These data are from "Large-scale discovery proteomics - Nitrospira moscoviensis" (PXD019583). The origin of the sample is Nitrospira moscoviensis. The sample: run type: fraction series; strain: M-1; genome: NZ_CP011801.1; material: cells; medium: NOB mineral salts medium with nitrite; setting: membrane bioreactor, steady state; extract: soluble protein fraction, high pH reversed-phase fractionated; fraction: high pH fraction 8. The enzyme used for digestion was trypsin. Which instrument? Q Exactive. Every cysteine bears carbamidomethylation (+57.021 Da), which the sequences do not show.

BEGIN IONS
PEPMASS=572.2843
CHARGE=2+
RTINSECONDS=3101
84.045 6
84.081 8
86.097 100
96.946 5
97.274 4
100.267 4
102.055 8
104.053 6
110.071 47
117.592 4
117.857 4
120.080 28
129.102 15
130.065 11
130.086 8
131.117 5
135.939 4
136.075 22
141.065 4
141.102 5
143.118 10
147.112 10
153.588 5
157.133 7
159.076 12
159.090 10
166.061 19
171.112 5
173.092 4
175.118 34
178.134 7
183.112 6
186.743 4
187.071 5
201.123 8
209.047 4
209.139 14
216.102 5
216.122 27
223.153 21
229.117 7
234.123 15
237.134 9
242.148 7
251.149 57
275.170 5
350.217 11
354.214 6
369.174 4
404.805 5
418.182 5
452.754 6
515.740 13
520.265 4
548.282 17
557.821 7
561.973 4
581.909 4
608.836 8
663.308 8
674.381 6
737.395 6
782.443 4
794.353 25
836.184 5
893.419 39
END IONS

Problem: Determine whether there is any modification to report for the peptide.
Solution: Nope.

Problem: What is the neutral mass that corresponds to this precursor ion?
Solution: Neutral mass: 1142.554 Da; formula: (m/z − 1.00728) × 2.

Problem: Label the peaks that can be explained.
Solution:
175.118 → y1 +R
548.282 → y4 +LME
663.308 → y5 +D
794.353 → y6 +M
893.419 → y7 +V
515.740 → y8²⁺ +H
251.149 → b2 +LH
350.217 → b3 +V
223.153 → a2
201.123 → int. DL-CO
209.139 → int. HV-CO
229.117 → int. DL
237.134 → int. HV
84.045 → imm. E-H2O
86.097 → imm. L/I
102.055 → imm. E
104.053 → imm. M
110.071 → imm. H

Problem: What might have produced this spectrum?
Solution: LHVMDLMER (99%)

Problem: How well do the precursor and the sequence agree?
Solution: The error is -3.1 ppm relative to the theoretical m/z of 572.2861.

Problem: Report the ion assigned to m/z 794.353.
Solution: m/z 794.353: y6, the last 6 residues (MDLMER), charge 1+.